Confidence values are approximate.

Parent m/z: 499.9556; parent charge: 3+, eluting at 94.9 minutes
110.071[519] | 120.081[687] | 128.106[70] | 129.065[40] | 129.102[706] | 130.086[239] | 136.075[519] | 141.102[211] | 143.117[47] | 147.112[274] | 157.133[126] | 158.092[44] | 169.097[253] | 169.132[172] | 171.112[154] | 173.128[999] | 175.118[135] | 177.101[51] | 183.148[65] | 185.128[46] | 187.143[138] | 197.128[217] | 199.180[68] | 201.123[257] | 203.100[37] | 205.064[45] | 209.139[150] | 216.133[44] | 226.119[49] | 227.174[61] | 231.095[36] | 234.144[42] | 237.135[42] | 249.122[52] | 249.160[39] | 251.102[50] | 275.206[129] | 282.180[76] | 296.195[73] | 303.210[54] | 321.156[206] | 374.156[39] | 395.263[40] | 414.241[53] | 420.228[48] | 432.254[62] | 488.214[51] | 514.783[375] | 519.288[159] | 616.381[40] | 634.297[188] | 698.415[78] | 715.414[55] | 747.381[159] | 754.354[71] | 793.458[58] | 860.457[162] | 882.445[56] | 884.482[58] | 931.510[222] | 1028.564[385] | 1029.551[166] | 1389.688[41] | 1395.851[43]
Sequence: SIIGVPALLDEDKK 99%
Modified residues: none; Explained intensity: 44%; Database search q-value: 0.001; Protein: VPS13A_C (MEDL_26415, A0A8S3S0G9); Location: 1442-1455; Observed mass: 1496.845 Da; Order not fixed by the main ion series: S1-I2, I3-V5, D10-D12
Annotated peaks: a2 at 173.128, y1-H2O at 129.102, y9 at 1028.564, y9++ at 514.783, y1 at 147.112, b2 at 201.123, y1-NH3 at 130.086, y8 at 931.510, y5 at 634.297, y7 at 860.457, y6 at 747.381, y2 at 275.206, int(PAL) at 282.180, b3-H2O at 296.195, int(PALL) at 395.263

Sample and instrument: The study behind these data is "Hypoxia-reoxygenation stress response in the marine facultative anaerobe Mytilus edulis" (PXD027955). Material from Mytilus edulis was analysed. Conditions of this sample: material: digestive gland mitochondria; extract: phosphoprotein enrichment; treatment: normoxic control. Cleavage enzyme: trypsin. Measurements were performed with Q Exactive as the instrument.